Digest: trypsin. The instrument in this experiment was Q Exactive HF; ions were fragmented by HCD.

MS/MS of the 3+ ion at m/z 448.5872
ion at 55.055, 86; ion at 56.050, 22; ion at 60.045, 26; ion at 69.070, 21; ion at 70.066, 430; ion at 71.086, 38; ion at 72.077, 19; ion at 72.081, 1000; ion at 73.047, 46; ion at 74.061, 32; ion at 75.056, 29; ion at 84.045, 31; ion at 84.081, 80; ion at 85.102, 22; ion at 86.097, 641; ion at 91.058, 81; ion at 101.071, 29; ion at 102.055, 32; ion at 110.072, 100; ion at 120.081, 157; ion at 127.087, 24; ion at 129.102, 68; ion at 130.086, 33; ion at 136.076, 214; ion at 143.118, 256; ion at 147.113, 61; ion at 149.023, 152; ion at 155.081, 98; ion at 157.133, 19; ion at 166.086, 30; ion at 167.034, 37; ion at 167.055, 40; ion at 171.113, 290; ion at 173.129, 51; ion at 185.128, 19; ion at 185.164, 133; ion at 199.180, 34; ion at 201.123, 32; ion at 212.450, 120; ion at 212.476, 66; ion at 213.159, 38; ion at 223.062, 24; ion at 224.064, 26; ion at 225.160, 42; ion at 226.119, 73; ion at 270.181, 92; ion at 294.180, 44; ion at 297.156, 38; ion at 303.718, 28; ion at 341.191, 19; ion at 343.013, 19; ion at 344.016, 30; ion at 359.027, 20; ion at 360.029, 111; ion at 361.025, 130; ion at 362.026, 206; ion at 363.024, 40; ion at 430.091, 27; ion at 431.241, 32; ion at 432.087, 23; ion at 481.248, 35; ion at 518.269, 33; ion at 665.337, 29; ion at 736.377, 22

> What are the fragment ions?
y1 +K 147.113
y1++ 74.061
y2 +F 294.180
y3 +H 431.241
y4 +S 518.269
y5 +F 665.337
y6 +A 736.377
y9++ +PGA 481.248
b2 +VA 171.113
b3 +V 270.181
y1-H2O 129.102
y1-NH3 130.086
a2 143.118
int PG-CO 127.087
int PG 155.081
int VI-CO 185.164
int VI 213.159
int PGA 226.119
int PGAA 297.156
imm S 60.045
imm P 70.066
imm V 72.081
imm K-NH3 84.081
imm L/I 86.097
imm H 110.072
imm F 120.081

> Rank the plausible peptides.
VAVIPGAAFSHFK
Conf.: 0.99

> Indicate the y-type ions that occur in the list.
y1, y2, y3, y4, y5, y6 and y9.

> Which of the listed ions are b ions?
b2 and b3.

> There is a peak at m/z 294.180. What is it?
The annotation at m/z 294.180 is y2, which stands for the last 2 residues (FK), charge 1+.

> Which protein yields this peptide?
Aminotransferase (R53137_KAKDMLNK_00131, A0ABN9YIY4), residues 348 to 360 (not unique: other genes encoding it, 1).